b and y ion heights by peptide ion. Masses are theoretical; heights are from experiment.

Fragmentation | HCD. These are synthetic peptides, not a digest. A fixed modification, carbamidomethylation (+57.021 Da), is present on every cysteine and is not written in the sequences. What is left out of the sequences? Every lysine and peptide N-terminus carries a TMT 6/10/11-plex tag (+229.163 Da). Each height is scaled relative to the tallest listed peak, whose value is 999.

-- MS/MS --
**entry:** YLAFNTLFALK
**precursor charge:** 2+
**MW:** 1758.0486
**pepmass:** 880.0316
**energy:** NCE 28
Mz = 376.276, abundance = 999, assignment = y1
Mz = 393.234, abundance = 799, assignment = b1
Mz = 489.360, abundance = 500, assignment = y2
Mz = 506.318, abundance = 759, assignment = b2
Mz = 560.397, abundance = 509, assignment = y3
Mz = 577.355, abundance = 689, assignment = b3
Mz = 707.465, abundance = 430, assignment = y4
Mz = 724.423, abundance = 310, assignment = b4
Mz = 820.549, abundance = 200, assignment = y5
Mz = 838.466, abundance = 190, assignment = b5
Mz = 921.597, abundance = 150, assignment = y6
Mz = 939.514, abundance = 170, assignment = b6
Mz = 1035.640, abundance = 220, assignment = y7
Mz = 1052.598, abundance = 160, assignment = b7
Mz = 1182.708, abundance = 200, assignment = y8
Mz = 1199.666, abundance = 100, assignment = b8
Mz = 1253.745, abundance = 150, assignment = y9
Mz = 1270.703, abundance = 110, assignment = b9
Mz = 1366.830, abundance = 90, assignment = y10
Mz = 1383.787, abundance = 60, assignment = b10

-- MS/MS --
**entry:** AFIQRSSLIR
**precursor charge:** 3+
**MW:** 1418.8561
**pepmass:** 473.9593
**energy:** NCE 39
Mz = 175.119, abundance = 999, assignment = y1
Mz = 288.203, abundance = 100, assignment = y2
Mz = 301.207, abundance = 310, assignment = b1
Mz = 366.230, abundance = 30, assignment = y6++
Mz = 401.287, abundance = 70, assignment = y3
Mz = 423.263, abundance = 110, assignment = b5++
Mz = 430.259, abundance = 30, assignment = y7++
Mz = 448.276, abundance = 629, assignment = b2
Mz = 466.779, abundance = 30, assignment = b6++
Mz = 486.801, abundance = 30, assignment = y8++
Mz = 488.319, abundance = 120, assignment = y4
Mz = 510.295, abundance = 280, assignment = b7++
Mz = 560.335, abundance = 70, assignment = y9++
Mz = 561.360, abundance = 180, assignment = b3
Mz = 566.837, abundance = 280, assignment = b8++
Mz = 575.351, abundance = 220, assignment = y5
Mz = 623.379, abundance = 100, assignment = b9++
Mz = 689.418, abundance = 50, assignment = b4

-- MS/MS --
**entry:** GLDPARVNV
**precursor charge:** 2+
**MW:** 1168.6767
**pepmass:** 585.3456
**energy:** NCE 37
Mz = 232.129, abundance = 30, assignment = y2
Mz = 287.192, abundance = 40, assignment = b1
Mz = 400.276, abundance = 60, assignment = b2
Mz = 420.250, abundance = 80, assignment = b6++
Mz = 469.785, abundance = 20, assignment = b7++
Mz = 515.303, abundance = 999, assignment = b3
Mz = 526.806, abundance = 40, assignment = b8++
Mz = 612.355, abundance = 20, assignment = b4
Mz = 655.389, abundance = 779, assignment = y6
Mz = 683.393, abundance = 40, assignment = b5
Mz = 770.416, abundance = 10, assignment = y7

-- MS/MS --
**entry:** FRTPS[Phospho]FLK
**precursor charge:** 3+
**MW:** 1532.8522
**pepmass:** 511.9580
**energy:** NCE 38
Mz = 245.184, abundance = 20, assignment = y2++
Mz = 267.173, abundance = 290, assignment = b2++
Mz = 317.697, abundance = 210, assignment = b3++
Mz = 366.224, abundance = 70, assignment = b4++
Mz = 376.276, abundance = 999, assignment = y1
Mz = 377.239, abundance = 70, assignment = b1
Mz = 449.723, abundance = 20, assignment = b5++
Mz = 489.360, abundance = 739, assignment = y2
Mz = 533.340, abundance = 40, assignment = b2
Mz = 634.387, abundance = 20, assignment = b3
Mz = 636.428, abundance = 420, assignment = y3

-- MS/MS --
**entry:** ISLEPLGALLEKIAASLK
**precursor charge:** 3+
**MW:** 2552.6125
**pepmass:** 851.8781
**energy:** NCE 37
Mz = 343.254, abundance = 430, assignment = b1
Mz = 376.276, abundance = 380, assignment = y1
Mz = 430.286, abundance = 260, assignment = b2
Mz = 489.360, abundance = 140, assignment = y2
Mz = 543.370, abundance = 240, assignment = b3
Mz = 576.392, abundance = 210, assignment = y3
Mz = 594.908, abundance = 310, assignment = y7++
Mz = 647.429, abundance = 230, assignment = y4
Mz = 659.429, abundance = 130, assignment = y8++
Mz = 672.413, abundance = 999, assignment = b4
Mz = 715.971, abundance = 130, assignment = y9++
Mz = 718.466, abundance = 410, assignment = y5
Mz = 772.513, abundance = 100, assignment = y10++
Mz = 808.032, abundance = 70, assignment = y11++
Mz = 831.550, abundance = 230, assignment = y6
Mz = 836.542, abundance = 210, assignment = y12++
Mz = 862.042, abundance = 320, assignment = b12++
Mz = 882.550, abundance = 110, assignment = b6
Mz = 893.084, abundance = 40, assignment = y13++
Mz = 918.584, abundance = 210, assignment = b13++
Mz = 939.571, abundance = 100, assignment = b7
Mz = 941.611, abundance = 969, assignment = y14++
Mz = 954.103, abundance = 170, assignment = b14++
Mz = 989.621, abundance = 130, assignment = b15++
Mz = 1006.132, abundance = 180, assignment = y15++
Mz = 1010.608, abundance = 220, assignment = b8
Mz = 1033.137, abundance = 90, assignment = b16++
Mz = 1062.674, abundance = 130, assignment = y16++
Mz = 1089.679, abundance = 50, assignment = b17++
Mz = 1106.190, abundance = 300, assignment = y17++
Mz = 1123.692, abundance = 140, assignment = b9
Mz = 1188.808, abundance = 110, assignment = y7
Mz = 1236.776, abundance = 80, assignment = b10
Mz = 1317.851, abundance = 140, assignment = y8
Mz = 1365.819, abundance = 100, assignment = b11
Mz = 1430.935, abundance = 80, assignment = y9
Mz = 1544.019, abundance = 40, assignment = y10
Mz = 1672.077, abundance = 30, assignment = y12
Mz = 1882.214, abundance = 30, assignment = y14

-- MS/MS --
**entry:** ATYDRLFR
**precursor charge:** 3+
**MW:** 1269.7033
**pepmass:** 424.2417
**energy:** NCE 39
Mz = 175.119, abundance = 859, assignment = y1
Mz = 218.139, abundance = 10, assignment = y3++
Mz = 296.190, abundance = 999, assignment = y4++
Mz = 301.207, abundance = 480, assignment = b1
Mz = 322.187, abundance = 480, assignment = y2
Mz = 353.703, abundance = 50, assignment = y5++
Mz = 402.255, abundance = 849, assignment = b2
Mz = 418.727, abundance = 619, assignment = b5++
Mz = 435.271, abundance = 509, assignment = y3
Mz = 475.269, abundance = 90, assignment = b6++
Mz = 485.759, abundance = 180, assignment = y7++
Mz = 548.803, abundance = 150, assignment = b7++
Mz = 565.318, abundance = 190, assignment = b3
Mz = 591.373, abundance = 30, assignment = y4
Mz = 680.345, abundance = 350, assignment = b4